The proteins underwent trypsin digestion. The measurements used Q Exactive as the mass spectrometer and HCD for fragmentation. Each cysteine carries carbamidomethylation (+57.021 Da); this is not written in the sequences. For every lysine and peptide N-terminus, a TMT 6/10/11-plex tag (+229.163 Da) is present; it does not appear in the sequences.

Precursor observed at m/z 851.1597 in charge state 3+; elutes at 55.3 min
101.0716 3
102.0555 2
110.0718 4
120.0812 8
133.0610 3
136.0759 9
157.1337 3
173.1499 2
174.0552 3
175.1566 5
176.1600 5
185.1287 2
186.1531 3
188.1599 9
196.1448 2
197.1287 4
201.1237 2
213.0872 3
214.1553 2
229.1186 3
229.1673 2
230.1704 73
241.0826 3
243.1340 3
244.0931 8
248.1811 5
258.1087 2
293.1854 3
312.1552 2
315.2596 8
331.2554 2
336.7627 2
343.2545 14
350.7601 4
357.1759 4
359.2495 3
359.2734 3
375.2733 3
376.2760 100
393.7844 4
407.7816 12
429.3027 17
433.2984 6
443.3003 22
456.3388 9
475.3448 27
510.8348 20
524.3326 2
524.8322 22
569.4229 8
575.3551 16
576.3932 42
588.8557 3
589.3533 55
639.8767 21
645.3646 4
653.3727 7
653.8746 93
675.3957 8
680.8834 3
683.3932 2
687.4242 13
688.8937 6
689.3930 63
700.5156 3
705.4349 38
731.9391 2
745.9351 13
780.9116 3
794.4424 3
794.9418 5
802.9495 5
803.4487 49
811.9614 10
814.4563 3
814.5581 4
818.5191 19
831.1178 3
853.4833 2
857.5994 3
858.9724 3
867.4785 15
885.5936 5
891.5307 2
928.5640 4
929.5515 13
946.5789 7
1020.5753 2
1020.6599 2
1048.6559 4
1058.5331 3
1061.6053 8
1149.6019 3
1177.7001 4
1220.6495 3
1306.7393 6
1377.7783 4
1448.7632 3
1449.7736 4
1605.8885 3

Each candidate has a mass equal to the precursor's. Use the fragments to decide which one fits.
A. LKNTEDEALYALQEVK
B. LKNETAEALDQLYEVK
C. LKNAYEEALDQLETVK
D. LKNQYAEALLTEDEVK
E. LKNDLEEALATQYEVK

Candidate C, LKNAYEEALDQLETVK. Matching b and y ions: 7 for A, 7 for B, 26 for C, 10 for D and 8 for E.

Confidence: confident
Marked peaks:
* 376.28 = y1
* 653.87 = b7^2+
* 230.17 = cleaved tag
* 689.39 = b8^2+
* 589.35 = b6^2+
* 803.45 = b10^2+
* 576.39 = y3
* 705.43 = y4
* 475.34 = y2
* 443.30 = b4^2+
* 524.83 = b5^2+
* 818.52 = y5
* 867.48 = b11^2+
* 343.25 = b1
* 687.42 = y4-H2O
* 929.55 = y6-NH3
* 745.94 = b9^2+
* 407.78 = b3^2+
* 136.08 = imm Y
* 1061.61 = y7
* 315.26 = a1
* 244.09 = internal-DQ
* 946.58 = y6
* 1306.74 = b7
* 794.94 = b10-NH3^2+
* 885.59 = b4
* 1048.66 = b5
* 814.56 = b3
* 350.76 = b2^2+
* 1177.70 = b6
* 357.18 = internal-LDQ
* 1377.78 = b8
* 928.56 = y6-H2O
* 645.36 = b7-NH3^2+
* 101.07 = imm Q
* 157.13 = internal-AL-CO
* 359.25 = y1-NH3
* 680.88 = b8-NH3^2+
* 1605.89 = b10
* 857.60 = a4
* 700.52 = b2
* 794.44 = b10-H2O^2+
* 858.97 = b11-NH3^2+
* 243.13 = internal-LE
* 229.12 = internal-LD
* 1020.66 = a5
* 102.06 = imm E
* 201.12 = internal-TV
* 185.13 = internal-AL